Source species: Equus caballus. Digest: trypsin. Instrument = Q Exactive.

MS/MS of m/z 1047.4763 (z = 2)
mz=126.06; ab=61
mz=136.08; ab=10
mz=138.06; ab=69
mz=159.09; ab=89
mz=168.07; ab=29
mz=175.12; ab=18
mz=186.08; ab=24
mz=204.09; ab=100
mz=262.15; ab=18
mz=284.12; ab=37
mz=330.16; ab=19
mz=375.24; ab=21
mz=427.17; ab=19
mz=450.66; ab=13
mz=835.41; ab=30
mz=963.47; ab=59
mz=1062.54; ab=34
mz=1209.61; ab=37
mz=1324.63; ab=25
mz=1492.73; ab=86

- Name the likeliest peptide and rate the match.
  GGGWDEPADFVQNSMQLSR
Match probability: 0.99
Close rivals: none found

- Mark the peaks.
  159.09 immonium W, 1492.73 y13+, 963.47 y8+, 284.12 internal PAD, 1209.61 y10+, 1062.54 y9+, 835.41 y7+, 1324.63 y11+, 375.24 y3+, 175.12 y1+, 262.15 y2+